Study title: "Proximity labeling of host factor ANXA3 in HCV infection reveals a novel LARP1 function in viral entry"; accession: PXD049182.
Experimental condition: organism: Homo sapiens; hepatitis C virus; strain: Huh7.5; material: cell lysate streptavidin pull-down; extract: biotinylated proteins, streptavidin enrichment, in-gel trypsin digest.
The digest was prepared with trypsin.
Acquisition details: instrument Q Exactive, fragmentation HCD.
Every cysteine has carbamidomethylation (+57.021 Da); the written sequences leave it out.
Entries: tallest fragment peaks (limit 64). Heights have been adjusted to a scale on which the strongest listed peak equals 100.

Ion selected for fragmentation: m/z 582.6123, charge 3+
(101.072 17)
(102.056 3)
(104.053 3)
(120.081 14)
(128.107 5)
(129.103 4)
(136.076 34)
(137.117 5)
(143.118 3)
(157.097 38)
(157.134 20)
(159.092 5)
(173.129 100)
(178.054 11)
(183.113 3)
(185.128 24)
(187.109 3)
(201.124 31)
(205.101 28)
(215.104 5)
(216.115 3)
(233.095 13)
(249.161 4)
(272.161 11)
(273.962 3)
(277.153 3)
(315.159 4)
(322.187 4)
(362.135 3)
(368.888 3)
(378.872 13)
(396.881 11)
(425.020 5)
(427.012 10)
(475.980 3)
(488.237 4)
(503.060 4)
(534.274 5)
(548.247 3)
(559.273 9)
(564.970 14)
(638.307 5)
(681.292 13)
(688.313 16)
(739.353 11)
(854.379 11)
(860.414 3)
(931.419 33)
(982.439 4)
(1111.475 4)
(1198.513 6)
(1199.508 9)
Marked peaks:
ion	m/z
a2	173.129
imm(Y)	136.076
b2	201.124
y1	185.128
imm(Q)	101.072
y11++	681.292
y7	854.379
y6	739.353
b3	272.161
y10	1198.513
y5	638.307
internal IY-CO	249.161
y8	982.439
y2	322.187
y9	1111.475
imm(E)	102.056
b2-H2O	183.113
imm(M)	104.053
internal IY	277.153
Sequences that fit:
1. TVAIYSEQDTGQMHR(+10.01): confident
Calculated monoisotopic mass: 1744.8078 Da | Matched intensity: 48% | Bonds covered: 11 of 14 | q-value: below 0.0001 | Protein: Pyruvate carboxylase, mitochondrial (PC, P11498) | Stretches of unproven order: T1-V2, G11-M13